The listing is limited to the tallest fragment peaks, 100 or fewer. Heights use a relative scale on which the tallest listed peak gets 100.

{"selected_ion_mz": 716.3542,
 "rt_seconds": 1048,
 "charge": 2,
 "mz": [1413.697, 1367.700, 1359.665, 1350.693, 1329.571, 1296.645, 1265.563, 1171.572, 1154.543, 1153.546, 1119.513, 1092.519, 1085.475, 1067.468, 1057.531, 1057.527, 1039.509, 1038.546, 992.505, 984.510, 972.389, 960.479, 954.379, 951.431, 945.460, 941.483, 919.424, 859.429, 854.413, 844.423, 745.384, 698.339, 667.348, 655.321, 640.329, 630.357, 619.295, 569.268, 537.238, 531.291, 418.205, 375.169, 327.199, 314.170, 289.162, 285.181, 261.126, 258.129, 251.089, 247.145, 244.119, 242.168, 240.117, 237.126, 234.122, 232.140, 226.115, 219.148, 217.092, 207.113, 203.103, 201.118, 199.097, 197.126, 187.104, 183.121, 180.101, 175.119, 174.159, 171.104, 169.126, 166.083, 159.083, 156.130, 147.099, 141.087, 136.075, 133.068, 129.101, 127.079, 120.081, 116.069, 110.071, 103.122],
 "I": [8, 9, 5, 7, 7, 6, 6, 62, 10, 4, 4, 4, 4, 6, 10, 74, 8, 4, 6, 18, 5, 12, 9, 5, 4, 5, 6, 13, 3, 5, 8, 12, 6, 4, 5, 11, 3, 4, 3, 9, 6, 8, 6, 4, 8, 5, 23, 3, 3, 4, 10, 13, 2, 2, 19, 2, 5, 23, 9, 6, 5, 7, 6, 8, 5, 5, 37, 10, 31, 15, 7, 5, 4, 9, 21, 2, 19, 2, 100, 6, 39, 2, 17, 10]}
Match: IM[Oxidation]NPTNDVLENR
Reliability: 90%
Mods: oxidation on M2
Elemental formula: C58H98N18O22S
Precursor error: +8.0 ppm
Cleavages seen: 10 of 11
Order not fixed by the main ion series: I1-M2
Matched peaks: {"y9": 1057.527, "y10": 1171.572, "b2": 261.126, "y7": 859.429, "y8": 960.479, "y5": 630.357, "y10-NH3": 1154.543, "y1": 175.119, "y4": 531.291, "y6": 745.384, "y2": 289.162, "b3": 375.169, "y9-H2O": 1039.509, "b2-CH4SO": 197.126, "y3": 418.205, "int(PTNDVL)": 640.329}

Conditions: Proteins were cut into peptides with trypsin.